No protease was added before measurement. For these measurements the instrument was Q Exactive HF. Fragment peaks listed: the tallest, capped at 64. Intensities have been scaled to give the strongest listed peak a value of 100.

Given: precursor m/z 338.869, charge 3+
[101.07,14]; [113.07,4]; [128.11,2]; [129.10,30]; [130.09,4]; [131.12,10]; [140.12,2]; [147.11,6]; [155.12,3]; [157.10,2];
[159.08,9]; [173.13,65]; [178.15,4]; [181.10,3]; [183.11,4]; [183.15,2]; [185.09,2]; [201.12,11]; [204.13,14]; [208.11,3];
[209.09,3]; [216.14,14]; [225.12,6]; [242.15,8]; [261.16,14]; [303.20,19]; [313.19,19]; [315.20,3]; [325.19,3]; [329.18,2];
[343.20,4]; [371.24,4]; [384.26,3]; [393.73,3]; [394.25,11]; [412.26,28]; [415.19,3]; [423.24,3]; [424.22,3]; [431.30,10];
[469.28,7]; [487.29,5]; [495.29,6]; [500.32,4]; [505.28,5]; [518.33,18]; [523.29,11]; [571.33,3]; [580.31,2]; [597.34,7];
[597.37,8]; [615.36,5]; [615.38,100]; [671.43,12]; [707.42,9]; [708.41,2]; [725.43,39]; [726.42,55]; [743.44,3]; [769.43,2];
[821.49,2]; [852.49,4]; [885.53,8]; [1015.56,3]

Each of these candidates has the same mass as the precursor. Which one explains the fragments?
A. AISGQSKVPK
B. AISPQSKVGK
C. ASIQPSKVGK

Best fit: C
b and y ions that find a matching peak: 3 for A, 6 for B and 8 for C.

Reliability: almost certain, 99%
Fragment matches: 101.07 [imm(Q)], 129.10 [y(1)-18], 130.09 [y(1)-17], 147.11 [y(1)], 157.10 [internal VG], 159.08 [b(2)], 173.13 [internal SI-28], 183.11 [internal SI-18], 185.09 [internal PS], 201.12 [internal SI], 204.13 [y(2)], 216.14 [internal SK], 242.15 [internal IQ], 303.20 [y(3)], 313.19 [internal PSK], 315.20 [internal SKV], 329.18 [internal SIQ], 412.26 [internal PSKV], 431.30 [y(4)], 469.28 [internal PSKVG], 500.32 [y(5)-18], 518.33 [y(5)], 597.37 [y(6)-18], 615.38 [y(6)], 725.43 [y(7)-18], 726.42 [y(7)-17], 743.44 [y(7)]